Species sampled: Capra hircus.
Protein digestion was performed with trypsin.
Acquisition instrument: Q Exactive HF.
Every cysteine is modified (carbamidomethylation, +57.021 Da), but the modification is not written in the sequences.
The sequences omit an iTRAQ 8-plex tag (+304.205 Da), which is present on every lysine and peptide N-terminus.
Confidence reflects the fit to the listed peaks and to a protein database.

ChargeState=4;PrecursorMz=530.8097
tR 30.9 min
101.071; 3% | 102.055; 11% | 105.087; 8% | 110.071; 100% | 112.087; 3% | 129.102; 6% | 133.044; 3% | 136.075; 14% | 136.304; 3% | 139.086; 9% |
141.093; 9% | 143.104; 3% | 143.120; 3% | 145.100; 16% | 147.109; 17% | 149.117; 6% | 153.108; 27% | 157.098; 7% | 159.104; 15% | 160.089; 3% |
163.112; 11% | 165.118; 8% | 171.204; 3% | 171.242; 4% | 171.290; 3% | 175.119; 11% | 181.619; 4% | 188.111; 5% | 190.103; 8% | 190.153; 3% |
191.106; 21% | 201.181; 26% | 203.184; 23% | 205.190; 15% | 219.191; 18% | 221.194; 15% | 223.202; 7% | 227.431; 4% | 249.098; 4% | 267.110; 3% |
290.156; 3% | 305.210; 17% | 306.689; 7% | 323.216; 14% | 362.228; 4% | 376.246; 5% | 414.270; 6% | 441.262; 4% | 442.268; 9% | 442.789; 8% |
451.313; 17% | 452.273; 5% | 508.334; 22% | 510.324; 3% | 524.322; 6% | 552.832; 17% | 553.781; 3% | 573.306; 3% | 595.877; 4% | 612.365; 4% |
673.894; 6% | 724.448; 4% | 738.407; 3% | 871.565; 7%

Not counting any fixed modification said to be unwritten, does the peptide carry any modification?
Negative.

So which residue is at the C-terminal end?
K (lysine).

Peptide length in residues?
Peptide length = 10 residues.

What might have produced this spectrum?
1) FKYGIEEHGK - 99%

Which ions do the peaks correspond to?
imm E: 102.055
imm H: 110.071
imm Y: 136.075
intact tag: 305.210
b2²⁺: 442.789
y1: 451.313
b1: 452.273
y2: 508.334
b3²⁺: 524.322
b4²⁺: 552.832
b6²⁺: 673.894
b7²⁺: 738.407

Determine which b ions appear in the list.
b1, b2, b3, b4, b6 and b7.

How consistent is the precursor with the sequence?
With a calculated m/z of 530.8121, the error comes to -4.6 ppm.

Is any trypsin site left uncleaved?
1 missed, following K2.